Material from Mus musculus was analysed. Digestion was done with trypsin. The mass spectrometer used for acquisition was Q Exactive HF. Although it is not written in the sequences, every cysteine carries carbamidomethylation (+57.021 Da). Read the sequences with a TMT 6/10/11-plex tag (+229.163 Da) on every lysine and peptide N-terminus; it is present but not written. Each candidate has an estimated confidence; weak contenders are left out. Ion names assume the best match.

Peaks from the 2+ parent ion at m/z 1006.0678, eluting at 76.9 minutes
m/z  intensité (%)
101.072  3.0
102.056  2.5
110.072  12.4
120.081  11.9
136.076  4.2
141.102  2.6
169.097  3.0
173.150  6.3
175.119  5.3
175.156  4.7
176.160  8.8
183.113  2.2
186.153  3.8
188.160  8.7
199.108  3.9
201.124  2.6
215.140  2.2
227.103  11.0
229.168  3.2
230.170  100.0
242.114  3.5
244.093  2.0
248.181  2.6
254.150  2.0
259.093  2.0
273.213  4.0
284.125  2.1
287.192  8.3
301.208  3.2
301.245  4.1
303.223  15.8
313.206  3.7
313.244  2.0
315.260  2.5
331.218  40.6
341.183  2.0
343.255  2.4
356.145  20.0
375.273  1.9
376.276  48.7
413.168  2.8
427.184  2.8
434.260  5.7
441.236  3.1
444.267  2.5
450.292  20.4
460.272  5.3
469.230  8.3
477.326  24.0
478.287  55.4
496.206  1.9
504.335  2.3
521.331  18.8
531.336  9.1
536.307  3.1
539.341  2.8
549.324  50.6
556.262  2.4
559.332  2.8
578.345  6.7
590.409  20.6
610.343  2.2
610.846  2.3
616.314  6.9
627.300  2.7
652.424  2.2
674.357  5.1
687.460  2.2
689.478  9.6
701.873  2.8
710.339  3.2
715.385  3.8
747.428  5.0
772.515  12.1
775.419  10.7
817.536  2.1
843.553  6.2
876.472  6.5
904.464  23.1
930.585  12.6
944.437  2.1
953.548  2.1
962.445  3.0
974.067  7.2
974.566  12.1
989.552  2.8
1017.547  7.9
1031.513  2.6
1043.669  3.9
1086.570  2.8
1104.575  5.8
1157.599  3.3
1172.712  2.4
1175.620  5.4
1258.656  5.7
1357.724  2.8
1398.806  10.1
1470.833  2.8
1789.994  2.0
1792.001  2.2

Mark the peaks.
| m/z | ion |
|---|---|
| 230.17 | whole tag |
| 478.29 | b(2) |
| 549.32 | b(3) |
| 376.28 | y(1) |
| 331.22 | b(1) |
| 477.33 | y(2) |
| 904.46 | b(6) |
| 590.41 | y(3) |
| 450.29 | a(2) |
| 356.15 | int. PEE |
| 521.33 | a(3) |
| 303.22 | a(1) |
| 930.59 | y(7)-CH4SO |
| 974.57 | p-CH4SO(2+)+i |
| 772.52 | y(5)-CH4SO |
| 120.08 | imm. F |
| 227.10 | int. PE |
| 775.42 | b(5) |
| 1398.81 | y(11)-CH4SO |
| 689.48 | y(4) |
| 469.23 | int. PEEI |
| 1017.55 | b(7) |
| 974.07 | p-CH4SO(2+) |
| 876.47 | a(6) |
| 843.55 | y(6)-CH4SO |
| 1104.58 | b(8) |
| 1258.66 | b(10)-CH4SO |
| 1175.62 | b(9) |
| 460.27 | b(2)-H2O |
| 747.43 | a(5) |
| 199.11 | int. PE-CO |
| 1043.67 | y(8)-CH4SO |
| 1157.60 | b(9)-H2O |
| 169.10 | int. AP |
| 1357.72 | b(11)-CH4SO |
| 1086.57 | b(8)-H2O |
| 427.18 | int. APEE |
| 989.55 | a(7) |
| 627.30 | int. PEEISA |
| 201.12 | int. IS |
| 141.10 | int. AP-CO |
| 102.06 | imm. E |
| 1172.71 | y(9)-CH4SO |
| 556.26 | int. PEEIS |
| 610.85 | y(9)-NH3(2+)+i |
| 183.11 | int. IS-H2O |
| 215.14 | int. LT |
| 610.34 | y(9)-NH3(2+) |
| 259.09 | int. EE |

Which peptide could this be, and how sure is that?
TFAPEEISAM(+15.99)VLTK - near certain, 99%

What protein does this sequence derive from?
Endoplasmic reticulum chaperone BiP (Hspa5, P20029), residues 140 to 153.

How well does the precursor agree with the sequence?
Since the calculated m/z is 1006.0629, the error works out to +4.8 ppm.